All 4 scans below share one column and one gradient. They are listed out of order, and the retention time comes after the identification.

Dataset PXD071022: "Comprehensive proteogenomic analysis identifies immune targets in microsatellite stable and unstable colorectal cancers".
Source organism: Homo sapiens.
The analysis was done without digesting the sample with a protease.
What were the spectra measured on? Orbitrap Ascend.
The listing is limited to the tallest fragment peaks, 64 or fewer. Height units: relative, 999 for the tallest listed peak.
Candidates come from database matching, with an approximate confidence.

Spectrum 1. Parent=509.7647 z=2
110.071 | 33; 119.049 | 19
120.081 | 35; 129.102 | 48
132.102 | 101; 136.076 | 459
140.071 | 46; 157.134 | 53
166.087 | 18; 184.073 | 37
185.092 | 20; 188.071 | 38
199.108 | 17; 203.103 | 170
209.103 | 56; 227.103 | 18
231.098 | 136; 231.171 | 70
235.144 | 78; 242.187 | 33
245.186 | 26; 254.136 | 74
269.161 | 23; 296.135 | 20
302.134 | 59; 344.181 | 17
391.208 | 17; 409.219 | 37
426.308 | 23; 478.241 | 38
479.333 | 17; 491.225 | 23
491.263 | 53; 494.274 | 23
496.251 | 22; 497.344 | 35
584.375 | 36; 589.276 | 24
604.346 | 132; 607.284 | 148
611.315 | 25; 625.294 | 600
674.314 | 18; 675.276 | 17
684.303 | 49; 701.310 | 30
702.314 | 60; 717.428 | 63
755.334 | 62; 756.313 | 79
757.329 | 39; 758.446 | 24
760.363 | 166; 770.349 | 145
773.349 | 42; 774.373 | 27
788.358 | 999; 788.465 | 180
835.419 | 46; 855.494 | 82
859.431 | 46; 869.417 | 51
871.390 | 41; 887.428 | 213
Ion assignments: 132.10 [y1 +L], 231.17 [y2 +V], 209.10 [b2 +HA], 296.14 [b3 +S], 409.22 [b4 +L], 496.25 [b5 +S], 625.29 [b6 +E], 788.36 [b7 +Y], 887.43 [b8 +V], 391.21 [b4-H2O], 478.24 [b5-H2O], 607.28 [b6-H2O], 770.35 [b7-H2O], 869.42 [b8-H2O], 760.36 [a7], 859.43 [a8], 110.07 [H immonium], 136.08 [Y immonium]
Matches: {"HASLSEYVL": 0.99}
Recorded at 77.5 min

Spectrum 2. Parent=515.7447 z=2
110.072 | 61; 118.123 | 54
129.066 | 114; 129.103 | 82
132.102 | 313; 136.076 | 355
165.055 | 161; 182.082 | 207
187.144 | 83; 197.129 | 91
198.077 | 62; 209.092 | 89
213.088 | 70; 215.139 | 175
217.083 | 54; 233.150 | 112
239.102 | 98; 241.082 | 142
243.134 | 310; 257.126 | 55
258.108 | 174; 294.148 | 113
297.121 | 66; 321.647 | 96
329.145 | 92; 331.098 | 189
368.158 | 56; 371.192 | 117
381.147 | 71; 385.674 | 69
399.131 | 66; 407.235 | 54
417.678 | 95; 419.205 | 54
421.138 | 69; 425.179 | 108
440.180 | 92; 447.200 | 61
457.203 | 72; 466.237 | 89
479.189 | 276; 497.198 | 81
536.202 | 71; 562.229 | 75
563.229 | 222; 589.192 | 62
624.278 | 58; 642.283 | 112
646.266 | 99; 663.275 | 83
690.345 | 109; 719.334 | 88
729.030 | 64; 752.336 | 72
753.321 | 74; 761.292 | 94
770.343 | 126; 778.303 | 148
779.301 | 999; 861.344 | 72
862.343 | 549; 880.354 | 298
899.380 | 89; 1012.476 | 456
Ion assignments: 132.10 [y1 +L], 329.15 [b3 +QAE], 457.20 [b4 +Q], 642.28 [b6 +GQ], 770.34 [b7 +Q], 899.38 [b8 +E], 243.13 [y2-H2O], 371.19 [y3-H2O], 440.18 [b4-NH3], 497.20 [b5-NH3], 624.28 [b6-H2O], 752.34 [b7-H2O], 753.32 [b7-NH3]
Matches: {"QAEQGQQEL": 0.95}
Recorded at 28.2 min

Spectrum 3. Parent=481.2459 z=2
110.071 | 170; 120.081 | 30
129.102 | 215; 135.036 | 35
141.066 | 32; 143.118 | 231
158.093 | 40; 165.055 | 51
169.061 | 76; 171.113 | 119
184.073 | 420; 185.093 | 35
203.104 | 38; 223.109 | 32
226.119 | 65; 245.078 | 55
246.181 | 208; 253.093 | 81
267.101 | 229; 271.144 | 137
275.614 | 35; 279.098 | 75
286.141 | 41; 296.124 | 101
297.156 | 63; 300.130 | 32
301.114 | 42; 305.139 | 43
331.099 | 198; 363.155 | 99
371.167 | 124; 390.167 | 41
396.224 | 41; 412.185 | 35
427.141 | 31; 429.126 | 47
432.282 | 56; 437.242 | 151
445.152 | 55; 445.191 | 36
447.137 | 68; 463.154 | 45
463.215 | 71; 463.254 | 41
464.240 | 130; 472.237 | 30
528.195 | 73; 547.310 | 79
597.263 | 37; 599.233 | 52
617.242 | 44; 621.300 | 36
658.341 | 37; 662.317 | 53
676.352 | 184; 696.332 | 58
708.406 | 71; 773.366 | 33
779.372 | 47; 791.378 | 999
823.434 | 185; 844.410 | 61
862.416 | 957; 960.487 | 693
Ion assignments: 246.18 [y2 +KV], 432.28 [y4 +SV], 547.31 [y5 +D], 676.35 [y6 +E], 791.38 [y7 +D], 862.42 [y8 +A], 171.11 [b2 +VA], 286.14 [b3 +D], 617.24 [b6 +EDS], 844.41 [b8 +VK], 658.34 [y6-H2O], 773.37 [y7-H2O], 599.23 [b6-H2O], 143.12 [a2], 472.24 [p-H2O++], 245.08 [internal-DE], 447.14 [internal-DEDS]
Matches: {"VADEDSVKV": 0.99}
Recorded at 36.2 min

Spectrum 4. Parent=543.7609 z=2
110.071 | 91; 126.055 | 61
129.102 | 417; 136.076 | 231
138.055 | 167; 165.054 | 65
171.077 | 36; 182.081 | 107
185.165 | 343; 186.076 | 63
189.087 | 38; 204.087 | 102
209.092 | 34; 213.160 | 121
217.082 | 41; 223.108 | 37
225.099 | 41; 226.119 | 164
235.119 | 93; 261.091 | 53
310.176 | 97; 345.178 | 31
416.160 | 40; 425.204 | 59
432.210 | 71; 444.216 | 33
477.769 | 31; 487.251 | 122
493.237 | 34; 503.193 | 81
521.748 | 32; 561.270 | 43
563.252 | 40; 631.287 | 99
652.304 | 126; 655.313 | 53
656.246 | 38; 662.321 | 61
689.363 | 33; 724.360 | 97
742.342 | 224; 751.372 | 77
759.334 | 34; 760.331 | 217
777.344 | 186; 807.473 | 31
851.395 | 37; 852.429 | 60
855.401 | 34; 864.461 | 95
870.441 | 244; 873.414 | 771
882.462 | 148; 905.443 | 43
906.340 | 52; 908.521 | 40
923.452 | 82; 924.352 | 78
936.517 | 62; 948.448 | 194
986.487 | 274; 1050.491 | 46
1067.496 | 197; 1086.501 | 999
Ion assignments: 182.08 [y1 +Y], 310.18 [y2 +K], 425.20 [y3 +D], 655.31 [y5 +MV], 742.34 [y6 +S], 870.44 [y7 +K], 493.24 [y8++ +D], 217.08 [b2 +TD], 345.18 [b3 +K], 432.21 [b4 +S], 563.25 [b5 +M], 662.32 [b6 +V], 777.34 [b7 +D], 905.44 [b8 +K], 852.43 [y7-H2O], 759.33 [b7-H2O], 444.22 [b8-H2O++], 189.09 [a2], 136.08 [Y immonium]
Matches: {"TDKSMVDKY": 0.99}
Likely also present: VLIEKSHEM (2+, m/z 543.29): 213.16 [b2], 416.16 [y3], 503.19 [y4], 631.29 [y5], 760.33 [y6], 807.47 [b7], 873.41 [y7], 936.52 [b8]
Recorded at 34.9 min